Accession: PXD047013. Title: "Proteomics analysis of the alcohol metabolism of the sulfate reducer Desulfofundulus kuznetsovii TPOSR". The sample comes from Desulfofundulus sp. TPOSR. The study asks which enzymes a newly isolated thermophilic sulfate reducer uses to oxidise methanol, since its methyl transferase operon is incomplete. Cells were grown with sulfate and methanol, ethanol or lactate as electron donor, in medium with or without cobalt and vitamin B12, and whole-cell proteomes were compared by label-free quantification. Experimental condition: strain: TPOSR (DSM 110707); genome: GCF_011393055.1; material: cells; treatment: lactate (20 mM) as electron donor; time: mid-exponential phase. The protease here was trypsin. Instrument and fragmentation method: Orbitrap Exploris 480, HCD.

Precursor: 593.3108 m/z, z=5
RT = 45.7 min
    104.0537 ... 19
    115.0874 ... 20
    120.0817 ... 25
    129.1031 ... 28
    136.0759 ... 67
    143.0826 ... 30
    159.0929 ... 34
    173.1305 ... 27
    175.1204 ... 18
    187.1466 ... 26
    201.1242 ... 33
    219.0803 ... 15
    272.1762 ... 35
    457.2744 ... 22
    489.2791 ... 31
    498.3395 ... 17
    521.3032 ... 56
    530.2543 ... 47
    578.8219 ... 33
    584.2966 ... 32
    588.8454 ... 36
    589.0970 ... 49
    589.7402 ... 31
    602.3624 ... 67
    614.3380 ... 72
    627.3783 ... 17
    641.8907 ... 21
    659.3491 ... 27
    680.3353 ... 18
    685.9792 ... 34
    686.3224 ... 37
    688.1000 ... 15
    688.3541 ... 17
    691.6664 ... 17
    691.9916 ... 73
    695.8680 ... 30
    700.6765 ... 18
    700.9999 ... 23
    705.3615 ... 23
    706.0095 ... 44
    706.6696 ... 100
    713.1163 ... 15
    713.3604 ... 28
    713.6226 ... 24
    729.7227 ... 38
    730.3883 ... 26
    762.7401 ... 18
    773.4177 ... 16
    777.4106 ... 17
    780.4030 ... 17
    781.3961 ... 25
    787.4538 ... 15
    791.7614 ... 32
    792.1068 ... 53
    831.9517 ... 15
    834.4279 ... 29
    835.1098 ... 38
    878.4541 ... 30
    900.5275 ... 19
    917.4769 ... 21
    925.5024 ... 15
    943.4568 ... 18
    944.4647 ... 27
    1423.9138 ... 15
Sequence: ITDMESVHRLINYYADQGLMLARPR
Match probability: 0.99
Molecular formula: C129H208N38O38S2
Theoretical neutral mass: 2961.4953 Da
Error: +7.5 ppm
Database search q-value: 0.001
Protein match: Amino-acid N-acetyltransferase (SAMN02745219_02502, A0A1M6J4G6)
Location: 8-32
Neutral mass: 2961.518 Da
Fragment ions: 104.0537: M immonium | 136.0759: Y immonium | 175.1204: y1 | 187.1466: a2 | 272.1762: y2 | 457.2744: y8(2+) | 521.3032: y9(2+) | 578.8219: y10(2+) | 614.3380: y11(2+) | 695.8680: y12(2+) | 705.3615: b12(2+) | 729.7227: y18(3+) | 762.7401: y19(3+) | 777.4106: y13(2+) | 791.7614: y20(3+) | 834.4279: y14(2+) | 878.4541: y22(3+)